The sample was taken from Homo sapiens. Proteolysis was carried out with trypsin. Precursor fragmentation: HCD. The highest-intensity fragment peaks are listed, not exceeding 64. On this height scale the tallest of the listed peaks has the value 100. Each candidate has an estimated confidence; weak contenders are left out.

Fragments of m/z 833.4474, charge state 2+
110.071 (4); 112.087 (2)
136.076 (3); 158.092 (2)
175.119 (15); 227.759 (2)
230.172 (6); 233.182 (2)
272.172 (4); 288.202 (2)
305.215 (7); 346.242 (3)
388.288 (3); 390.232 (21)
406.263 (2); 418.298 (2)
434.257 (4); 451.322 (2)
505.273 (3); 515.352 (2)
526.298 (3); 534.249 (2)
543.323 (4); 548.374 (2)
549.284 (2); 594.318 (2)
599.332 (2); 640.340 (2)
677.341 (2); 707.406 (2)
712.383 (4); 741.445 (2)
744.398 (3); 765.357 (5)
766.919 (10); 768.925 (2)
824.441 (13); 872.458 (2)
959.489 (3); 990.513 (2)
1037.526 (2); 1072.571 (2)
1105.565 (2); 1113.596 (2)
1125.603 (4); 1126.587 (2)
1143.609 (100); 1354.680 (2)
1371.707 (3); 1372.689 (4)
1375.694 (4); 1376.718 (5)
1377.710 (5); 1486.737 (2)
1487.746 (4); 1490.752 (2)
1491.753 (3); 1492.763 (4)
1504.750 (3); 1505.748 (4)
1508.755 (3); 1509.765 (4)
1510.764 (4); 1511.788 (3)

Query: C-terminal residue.
Arginine [R].

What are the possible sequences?
(+304.21)-W(+31.99)ALSQSNPSALR
Posterior probability: 0.90

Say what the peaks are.
112.087 = imm R-NH3, 158.092 = y1-NH3, 175.119 = y1, 288.202 = y2, 305.215 = intact tag, 526.298 = y5-NH3, 543.323 = y5, 594.318 = b2, 640.340 = y6-NH3, 707.406 = b3, 744.398 = y7, 824.441 = precursor-H2O^2, 872.458 = y8, 959.489 = y9, 1072.571 = y10, 1105.565 = b7-H2O, 1125.603 = y11-H2O, 1126.587 = y11-NH3, 1143.609 = y11

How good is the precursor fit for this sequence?
That is an error of -0.3 ppm, since the calculated m/z is 833.4476.

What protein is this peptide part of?
Transitional endoplasmic reticulum ATPase (VCP, P55072), residues 454 to 465.

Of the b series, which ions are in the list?
b2 and b3.